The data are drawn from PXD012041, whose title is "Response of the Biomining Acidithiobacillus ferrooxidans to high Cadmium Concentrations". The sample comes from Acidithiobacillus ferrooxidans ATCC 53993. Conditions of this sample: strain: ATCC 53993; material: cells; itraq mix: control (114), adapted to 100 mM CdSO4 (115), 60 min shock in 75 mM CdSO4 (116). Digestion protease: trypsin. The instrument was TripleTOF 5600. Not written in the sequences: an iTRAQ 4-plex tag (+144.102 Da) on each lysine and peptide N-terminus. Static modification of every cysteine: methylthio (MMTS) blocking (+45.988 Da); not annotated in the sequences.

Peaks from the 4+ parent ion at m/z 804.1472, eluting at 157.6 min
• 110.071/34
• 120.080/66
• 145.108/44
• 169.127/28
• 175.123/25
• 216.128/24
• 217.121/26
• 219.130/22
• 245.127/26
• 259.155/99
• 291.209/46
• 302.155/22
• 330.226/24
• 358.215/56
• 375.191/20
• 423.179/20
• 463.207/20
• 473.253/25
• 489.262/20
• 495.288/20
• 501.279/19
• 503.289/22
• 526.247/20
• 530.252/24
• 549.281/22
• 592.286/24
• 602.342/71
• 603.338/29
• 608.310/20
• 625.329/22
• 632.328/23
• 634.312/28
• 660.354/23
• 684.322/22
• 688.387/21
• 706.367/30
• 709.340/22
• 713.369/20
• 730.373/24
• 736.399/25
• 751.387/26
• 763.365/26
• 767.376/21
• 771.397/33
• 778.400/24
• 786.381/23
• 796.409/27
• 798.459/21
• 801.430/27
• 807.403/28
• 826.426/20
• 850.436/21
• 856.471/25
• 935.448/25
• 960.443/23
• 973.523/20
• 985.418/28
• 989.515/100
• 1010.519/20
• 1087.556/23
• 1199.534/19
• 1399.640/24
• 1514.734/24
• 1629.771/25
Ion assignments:
989.515  y8
259.155  b1
358.215  b2
602.342  b4
798.459  b6
632.328  y5-17
688.387  y6-18
1514.734  y12-17
1629.771  y13-17
1199.534  y20-18^2
330.226  a2
120.080  Imm-F
145.108  whole tag
Best hit: NVPFPVFADAM[Oxidation]FADDRRDWPGFVVER, 60%; other, 40%